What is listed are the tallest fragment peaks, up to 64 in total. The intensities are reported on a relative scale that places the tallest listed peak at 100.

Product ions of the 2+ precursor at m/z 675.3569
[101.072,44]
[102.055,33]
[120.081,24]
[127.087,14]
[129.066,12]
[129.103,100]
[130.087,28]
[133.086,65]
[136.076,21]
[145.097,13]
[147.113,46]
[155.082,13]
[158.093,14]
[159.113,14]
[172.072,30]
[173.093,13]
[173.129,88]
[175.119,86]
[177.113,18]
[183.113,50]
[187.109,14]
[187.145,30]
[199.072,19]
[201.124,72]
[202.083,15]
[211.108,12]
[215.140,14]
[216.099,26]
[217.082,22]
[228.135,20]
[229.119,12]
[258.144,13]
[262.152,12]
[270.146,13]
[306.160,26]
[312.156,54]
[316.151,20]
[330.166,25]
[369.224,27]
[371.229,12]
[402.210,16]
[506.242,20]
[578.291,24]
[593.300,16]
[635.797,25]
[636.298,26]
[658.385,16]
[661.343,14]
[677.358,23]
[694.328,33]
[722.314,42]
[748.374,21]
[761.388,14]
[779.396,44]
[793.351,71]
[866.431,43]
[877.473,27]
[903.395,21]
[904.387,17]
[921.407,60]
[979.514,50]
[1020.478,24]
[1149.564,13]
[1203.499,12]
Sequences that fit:
#1 SINSASLVSTSQR | very likely
Modifications: none
Molecular formula: C54H96N18O22
Calculated mass: 1348.6947 Da
Precursor mass error: +3.4 ppm
Cleavages seen: 5 of 12
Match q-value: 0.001
Source protein: Zinc finger protein 845 (ZNF845, Q96IR2)
Observed mass: 1348.699 Da
Order taken from the database: S1-I2, N3-A5, S6-L7, S9-Q12
Ions assigned:
[101.072,44] [imm(Q)]
[102.055,33] [n/a]
[120.081,24] [n/a]
[127.087,14] [n/a]
[129.066,12] [n/a]
[129.103,100] [n/a]
[130.087,28] [n/a]
[133.086,65] [n/a]
[136.076,21] [n/a]
[145.097,13] [n/a]
[147.113,46] [n/a]
[155.082,13] [n/a]
[158.093,14] [y1-NH3]
[159.113,14] [n/a]
[172.072,30] [n/a]
[173.093,13] [n/a]
[173.129,88] [a2]
[175.119,86] [y1]
[177.113,18] [n/a]
[183.113,50] [b2-H2O]
[187.109,14] [n/a]
[187.145,30] [n/a]
[199.072,19] [n/a]
[201.124,72] [b2]
[202.083,15] [n/a]
[211.108,12] [n/a]
[215.140,14] [n/a]
[216.099,26] [n/a]
[217.082,22] [n/a]
[228.135,20] [n/a]
[229.119,12] [n/a]
[258.144,13] [n/a]
[262.152,12] [n/a]
[270.146,13] [n/a]
[306.160,26] [n/a]
[312.156,54] [n/a]
[316.151,20] [n/a]
[330.166,25] [n/a]
[369.224,27] [n/a]
[371.229,12] [internal ASLV]
[402.210,16] [n/a]
[506.242,20] [n/a]
[578.291,24] [y5]
[593.300,16] [n/a]
[635.797,25] [n/a]
[636.298,26] [n/a]
[658.385,16] [n/a]
[661.343,14] [n/a]
[677.358,23] [y6]
[694.328,33] [n/a]
[722.314,42] [n/a]
[748.374,21] [n/a]
[761.388,14] [n/a]
[779.396,44] [n/a]
[793.351,71] [n/a]
[866.431,43] [n/a]
[877.473,27] [y8]
[903.395,21] [n/a]
[904.387,17] [n/a]
[921.407,60] [n/a]
[979.514,50] [n/a]
[1020.478,24] [n/a]
[1149.564,13] [n/a]
[1203.499,12] [n/a]

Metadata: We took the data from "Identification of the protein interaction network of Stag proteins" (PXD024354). Sample from Homo sapiens. Sample details: strain: HCT116 RAD21-mAID-mClover OsTIR1; material: chromatin-bound protein immunoprecipitate. Protein cleavage by trypsin. Instrument | Q Exactive. Note that fragments of known charge are reported as if singly charged.